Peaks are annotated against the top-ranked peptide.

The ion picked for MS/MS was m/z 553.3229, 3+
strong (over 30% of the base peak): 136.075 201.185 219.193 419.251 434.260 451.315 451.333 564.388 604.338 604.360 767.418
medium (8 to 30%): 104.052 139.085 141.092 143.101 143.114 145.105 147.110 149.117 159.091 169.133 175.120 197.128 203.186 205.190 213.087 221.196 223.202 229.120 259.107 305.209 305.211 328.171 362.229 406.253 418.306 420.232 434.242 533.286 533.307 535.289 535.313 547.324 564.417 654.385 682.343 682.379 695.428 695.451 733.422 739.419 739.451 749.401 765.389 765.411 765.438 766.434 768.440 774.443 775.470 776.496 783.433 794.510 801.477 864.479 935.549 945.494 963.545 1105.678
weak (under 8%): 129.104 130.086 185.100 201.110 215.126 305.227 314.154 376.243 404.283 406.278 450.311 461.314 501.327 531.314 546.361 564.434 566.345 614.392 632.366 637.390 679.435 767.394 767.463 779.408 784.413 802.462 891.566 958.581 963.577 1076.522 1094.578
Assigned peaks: {"immonium M": 104.052, "immonium Y": 136.075, "whole tag": 305.211, "internal-PVM": 328.171, "a1": 406.253, "b1": 434.260, "y1": 451.315, "parent-H2O(3+)": 547.324, "b3": 604.360, "y3": 695.451, "b4-H2O": 749.401, "b4": 767.418, "y4-H2O": 776.496, "y4": 794.510, "b5": 864.479, "y5": 891.566, "a6": 935.549, "b6": 963.545, "b7": 1094.578}
Suggested sequence: [iTRAQ8plex]-EIGYPVMIK[iTRAQ8plex]
Confidence in the match: 90%
Modified residues: an iTRAQ 8-plex tag on the N-terminus and an iTRAQ 8-plex tag on K9 | Intensity explained: 30% | Protein match: Propionyl-CoA carboxylase alpha chain, mitochondrial (PCCA, A0ABI7WMW2) | Observed mass: 1656.947 Da | Order not shown by the fragments: I2-G3

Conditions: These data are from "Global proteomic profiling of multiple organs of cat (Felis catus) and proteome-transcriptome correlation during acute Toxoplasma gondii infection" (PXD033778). Biological source: Felis catus. Conditions of this sample: time: 7 days post-infection. Proteolysis was carried out with trypsin. Mass spectrometer used: TripleTOF 5600.